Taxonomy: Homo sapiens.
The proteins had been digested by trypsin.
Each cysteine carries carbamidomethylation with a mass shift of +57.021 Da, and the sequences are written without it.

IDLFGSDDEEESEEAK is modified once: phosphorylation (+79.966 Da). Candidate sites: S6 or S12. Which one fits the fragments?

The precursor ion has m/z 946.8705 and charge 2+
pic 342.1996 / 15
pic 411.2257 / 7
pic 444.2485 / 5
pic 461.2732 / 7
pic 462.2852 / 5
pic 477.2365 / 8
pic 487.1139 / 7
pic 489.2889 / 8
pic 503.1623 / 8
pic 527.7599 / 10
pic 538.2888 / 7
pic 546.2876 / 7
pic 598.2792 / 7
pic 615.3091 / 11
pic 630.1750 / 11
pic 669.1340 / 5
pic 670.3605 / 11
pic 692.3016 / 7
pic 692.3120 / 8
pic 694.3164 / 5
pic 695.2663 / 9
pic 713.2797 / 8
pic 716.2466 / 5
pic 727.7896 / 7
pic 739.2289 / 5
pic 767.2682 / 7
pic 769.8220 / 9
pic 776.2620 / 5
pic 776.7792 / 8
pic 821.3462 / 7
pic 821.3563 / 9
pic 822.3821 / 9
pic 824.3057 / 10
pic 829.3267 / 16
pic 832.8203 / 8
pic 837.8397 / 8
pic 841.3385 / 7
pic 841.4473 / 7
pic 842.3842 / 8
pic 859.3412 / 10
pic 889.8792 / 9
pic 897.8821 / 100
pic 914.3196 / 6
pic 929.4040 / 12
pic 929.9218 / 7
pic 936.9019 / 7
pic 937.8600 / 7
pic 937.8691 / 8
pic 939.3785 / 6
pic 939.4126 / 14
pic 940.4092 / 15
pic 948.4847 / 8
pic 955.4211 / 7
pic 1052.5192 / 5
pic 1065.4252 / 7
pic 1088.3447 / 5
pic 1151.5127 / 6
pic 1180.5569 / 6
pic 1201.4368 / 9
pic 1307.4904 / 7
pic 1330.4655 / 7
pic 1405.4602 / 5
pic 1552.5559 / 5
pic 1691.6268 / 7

Answer: S6 (IDLFGS[+79.9663]DDEEESEEAK). With the modification on S6 there is a fit to y(6) at 692.3120, y(7) at 821.3563 and b(10) at 1201.4368; with it on S12 there is not.

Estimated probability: 99%
Fragment ions: 342.20 (b(3)), 503.16 (int(DEEE)), 546.29 (b(5)), 615.31 (b(6)-H3PO4), 692.31 (y(6)), 695.27 (b(6)-H2O), 713.28 (b(6)), 767.27 (y(13)-H2O^2), 776.26 (y(13)^2), 821.36 (y(7)), 824.31 (y(14)-NH3^2), 832.82 (y(14)^2), 841.34 (y(15)-H3PO4^2), 897.88 (precursor-H3PO4^2), 937.86 (precursor-H2O^2), 1065.43 (y(9)), 1201.44 (b(10)), 1330.47 (b(11))